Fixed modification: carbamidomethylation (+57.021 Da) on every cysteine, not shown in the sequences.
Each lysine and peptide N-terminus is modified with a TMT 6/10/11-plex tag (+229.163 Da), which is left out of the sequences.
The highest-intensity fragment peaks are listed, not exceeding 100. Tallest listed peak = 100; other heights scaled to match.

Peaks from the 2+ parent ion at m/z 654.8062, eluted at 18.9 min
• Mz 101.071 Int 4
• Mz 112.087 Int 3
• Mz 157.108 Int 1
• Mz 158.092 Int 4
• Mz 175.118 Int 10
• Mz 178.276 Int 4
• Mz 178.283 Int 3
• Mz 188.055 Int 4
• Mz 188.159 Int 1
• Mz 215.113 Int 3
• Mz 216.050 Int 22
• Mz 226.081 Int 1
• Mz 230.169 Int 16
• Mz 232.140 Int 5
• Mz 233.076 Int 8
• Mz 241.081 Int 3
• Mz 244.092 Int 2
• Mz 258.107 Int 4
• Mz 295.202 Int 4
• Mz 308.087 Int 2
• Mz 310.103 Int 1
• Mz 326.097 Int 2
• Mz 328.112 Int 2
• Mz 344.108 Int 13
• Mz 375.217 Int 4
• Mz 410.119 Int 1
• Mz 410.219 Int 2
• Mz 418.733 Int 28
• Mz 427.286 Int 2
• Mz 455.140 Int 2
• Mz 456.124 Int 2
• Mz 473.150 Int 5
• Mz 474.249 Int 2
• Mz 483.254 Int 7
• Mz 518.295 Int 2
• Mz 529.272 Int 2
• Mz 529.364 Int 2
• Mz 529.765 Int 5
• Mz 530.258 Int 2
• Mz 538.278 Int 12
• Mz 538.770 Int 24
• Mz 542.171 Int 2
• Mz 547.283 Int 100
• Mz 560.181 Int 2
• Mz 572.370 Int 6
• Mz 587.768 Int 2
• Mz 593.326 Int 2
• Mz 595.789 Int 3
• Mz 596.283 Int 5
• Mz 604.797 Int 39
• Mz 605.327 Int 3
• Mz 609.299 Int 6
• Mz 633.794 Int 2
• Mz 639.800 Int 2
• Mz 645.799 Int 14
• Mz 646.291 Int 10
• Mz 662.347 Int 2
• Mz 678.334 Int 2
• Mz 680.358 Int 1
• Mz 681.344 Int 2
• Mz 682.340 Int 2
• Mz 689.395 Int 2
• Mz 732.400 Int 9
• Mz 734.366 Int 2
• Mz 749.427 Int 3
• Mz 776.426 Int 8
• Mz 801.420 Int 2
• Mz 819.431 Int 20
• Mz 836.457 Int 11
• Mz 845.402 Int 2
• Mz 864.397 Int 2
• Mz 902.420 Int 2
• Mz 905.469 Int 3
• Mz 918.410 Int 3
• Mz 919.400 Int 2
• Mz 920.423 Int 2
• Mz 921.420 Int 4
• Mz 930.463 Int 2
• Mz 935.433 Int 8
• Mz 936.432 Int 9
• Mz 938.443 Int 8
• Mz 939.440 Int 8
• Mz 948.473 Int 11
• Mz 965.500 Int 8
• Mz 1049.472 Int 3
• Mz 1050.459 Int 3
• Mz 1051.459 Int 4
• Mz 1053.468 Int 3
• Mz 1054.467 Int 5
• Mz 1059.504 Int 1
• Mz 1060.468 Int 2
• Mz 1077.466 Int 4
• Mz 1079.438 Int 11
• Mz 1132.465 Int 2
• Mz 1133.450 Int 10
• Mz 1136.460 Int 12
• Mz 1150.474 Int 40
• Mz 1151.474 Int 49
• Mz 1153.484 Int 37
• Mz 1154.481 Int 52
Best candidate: no reliable match
Neutral mass: 1307.598 Da

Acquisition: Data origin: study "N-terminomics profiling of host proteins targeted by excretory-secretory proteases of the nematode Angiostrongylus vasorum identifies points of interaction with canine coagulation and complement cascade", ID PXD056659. The study covers Canis lupus familiaris and Angiostrongylus vasorum. Experimental condition: material: serum; health: healthy; tmt channels: Angiostrongylus vasorum ESP-treated and PBS control, 5 dogs each; extract: post-polymer N-terminal peptides (TAILS). Digestion was done with trypsin. Instrument and fragmentation method: Orbitrap Fusion Lumos, HCD.